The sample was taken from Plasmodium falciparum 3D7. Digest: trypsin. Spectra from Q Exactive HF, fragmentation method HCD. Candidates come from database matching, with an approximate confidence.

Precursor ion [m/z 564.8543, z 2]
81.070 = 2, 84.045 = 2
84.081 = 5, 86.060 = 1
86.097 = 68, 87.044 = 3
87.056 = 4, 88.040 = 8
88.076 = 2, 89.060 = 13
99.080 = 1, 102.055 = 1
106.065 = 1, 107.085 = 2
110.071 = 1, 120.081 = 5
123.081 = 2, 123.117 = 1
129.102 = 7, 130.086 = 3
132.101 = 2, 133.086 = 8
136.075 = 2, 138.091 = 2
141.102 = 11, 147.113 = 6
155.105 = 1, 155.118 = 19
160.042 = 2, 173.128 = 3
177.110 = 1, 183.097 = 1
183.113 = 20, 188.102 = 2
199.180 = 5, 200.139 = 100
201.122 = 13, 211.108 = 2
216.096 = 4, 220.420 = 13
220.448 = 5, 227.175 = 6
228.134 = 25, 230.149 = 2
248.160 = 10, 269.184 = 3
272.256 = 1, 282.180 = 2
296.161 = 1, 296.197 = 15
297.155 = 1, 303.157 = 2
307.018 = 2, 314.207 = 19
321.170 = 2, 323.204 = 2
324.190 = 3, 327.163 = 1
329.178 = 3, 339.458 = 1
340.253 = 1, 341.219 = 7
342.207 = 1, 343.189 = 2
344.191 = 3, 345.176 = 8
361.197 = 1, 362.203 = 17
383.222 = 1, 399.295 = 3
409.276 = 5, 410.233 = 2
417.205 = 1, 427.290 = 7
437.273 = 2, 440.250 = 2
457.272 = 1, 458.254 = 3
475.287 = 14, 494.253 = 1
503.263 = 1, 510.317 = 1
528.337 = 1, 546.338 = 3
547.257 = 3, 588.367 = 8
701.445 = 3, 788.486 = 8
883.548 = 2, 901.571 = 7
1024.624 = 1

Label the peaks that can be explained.
y1 at 147.113; y2 at 248.160; y3 at 362.203; y4 at 475.287; y5 at 588.367; y7 at 788.486; y8 at 901.571; b2 at 228.134; b3 at 341.219; y1-H2O at 129.102; y1-NH3 at 130.086; y2-H2O at 230.149; y3-H2O at 344.191; y3-NH3 at 345.176; y4-H2O at 457.272; b2-NH3 at 211.108; b3-H2O at 323.204; b3-NH3 at 324.190; a1 at 87.056; a2 at 200.139; int LS-CO at 173.128; int LS-H2O at 183.113; int NT-CO at 188.102; int IL-CO at 199.180; int LS at 201.122; int NT at 216.096; int IL at 227.175; int ILS-H2O at 296.197; int ILS at 314.207; int ILSL at 427.290; imm. K-NH3 at 84.081; imm. L/I at 86.097

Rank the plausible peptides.
1) NILSLLLNTK [confident, 99%]

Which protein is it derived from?
AP-3 complex subunit delta, putative (PF3D7_0808100, C0H4T0), residues 1185 to 1194.

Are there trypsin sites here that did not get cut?
The peptide contains none.